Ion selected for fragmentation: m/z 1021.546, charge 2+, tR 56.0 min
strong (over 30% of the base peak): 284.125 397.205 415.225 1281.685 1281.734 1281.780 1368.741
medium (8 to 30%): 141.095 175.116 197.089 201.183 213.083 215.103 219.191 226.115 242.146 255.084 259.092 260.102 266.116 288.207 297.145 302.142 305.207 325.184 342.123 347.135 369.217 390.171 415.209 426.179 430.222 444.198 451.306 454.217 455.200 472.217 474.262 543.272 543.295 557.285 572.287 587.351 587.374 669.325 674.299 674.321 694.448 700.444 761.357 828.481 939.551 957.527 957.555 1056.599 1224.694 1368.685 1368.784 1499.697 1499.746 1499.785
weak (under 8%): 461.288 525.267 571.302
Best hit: (ac)-ATSLQMSPQVEQILGEIR (prob. 99%)
PTMs: acetylation on the N-terminus
Elemental formula: C87H148N24O30S
Calculated mass: 2041.0514 Da
Explained intensity: 50%
Backbone bonds with an ion: 13 of 17
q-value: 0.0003
Interpreted peaks:
| m/z | ion |
|---|---|
| 175.12 | y1 |
| 288.21 | y2 |
| 474.26 | y4 |
| 587.35 | y5 |
| 700.44 | y6 |
| 828.48 | y7 |
| 957.53 | y8 |
| 1056.60 | y9 |
| 1281.73 | y11 |
| 1368.74 | y12 |
| 1499.79 | y13 |
| 215.10 | b2 |
| 415.23 | b4 |
| 543.27 | b5 |
| 674.32 | b6 |
| 761.36 | b7 |
| 197.09 | b2-H2O |
| 284.13 | b3-H2O |
| 397.21 | b4-H2O |
| 525.27 | b5-H2O |
| 325.18 | int(PQV) |
| 347.14 | int(QMS) |

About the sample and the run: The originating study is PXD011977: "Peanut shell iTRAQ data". The sample originates from Arachis hypogaea. Sample conditions: run type: fraction series; material: shell; extract: high-pH reversed-phase peptide fraction; itraq channels: mixed treatment conditions. Proteolysis: trypsin. The mass spectrometer used for acquisition was TripleTOF 5600.